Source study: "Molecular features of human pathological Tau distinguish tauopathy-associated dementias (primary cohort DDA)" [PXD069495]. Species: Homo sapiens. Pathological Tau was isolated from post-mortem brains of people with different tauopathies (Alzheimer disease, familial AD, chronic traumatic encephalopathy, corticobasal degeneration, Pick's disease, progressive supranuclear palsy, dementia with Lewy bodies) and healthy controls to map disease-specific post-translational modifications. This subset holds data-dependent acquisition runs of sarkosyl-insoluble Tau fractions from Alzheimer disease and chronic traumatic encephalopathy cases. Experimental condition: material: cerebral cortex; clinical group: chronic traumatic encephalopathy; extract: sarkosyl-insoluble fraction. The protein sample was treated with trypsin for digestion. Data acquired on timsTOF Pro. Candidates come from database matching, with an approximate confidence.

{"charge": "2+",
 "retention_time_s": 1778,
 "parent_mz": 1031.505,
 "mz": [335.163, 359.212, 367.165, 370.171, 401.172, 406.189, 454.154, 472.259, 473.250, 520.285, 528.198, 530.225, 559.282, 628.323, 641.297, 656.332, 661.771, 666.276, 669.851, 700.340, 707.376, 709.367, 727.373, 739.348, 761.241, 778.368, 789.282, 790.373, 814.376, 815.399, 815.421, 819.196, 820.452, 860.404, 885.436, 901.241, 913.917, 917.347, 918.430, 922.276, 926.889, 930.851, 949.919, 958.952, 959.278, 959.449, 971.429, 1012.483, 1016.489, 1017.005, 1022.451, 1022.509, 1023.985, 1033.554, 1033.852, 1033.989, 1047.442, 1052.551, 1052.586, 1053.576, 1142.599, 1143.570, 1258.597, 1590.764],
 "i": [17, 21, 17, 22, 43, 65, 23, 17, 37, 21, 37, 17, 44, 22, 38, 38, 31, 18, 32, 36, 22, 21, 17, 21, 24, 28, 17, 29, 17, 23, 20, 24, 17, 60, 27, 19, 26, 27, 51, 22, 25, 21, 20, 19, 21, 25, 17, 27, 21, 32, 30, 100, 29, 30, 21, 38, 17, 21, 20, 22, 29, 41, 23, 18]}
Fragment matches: 406.189 y4 | 656.332 y6 | 709.367 y7-H2O | 727.373 y7 | 860.404 y16²⁺ | 885.436 y9 | 1022.509 prec-H2O²⁺ | 1590.764 y15
Sequences that fit: {"VKDEFSVDKEASAHISGDK": "90%"}
Theoretical neutral mass: 2061.0015 Da | Share of listed intensity explained: 19% | Source protein: Microtubule-associated protein 2 (MAP2, P11137) | Location: 925-943 | Order not fixed by the main ion series: V1-D3, F5-E10, A11-S12, H14-I15, S16-K19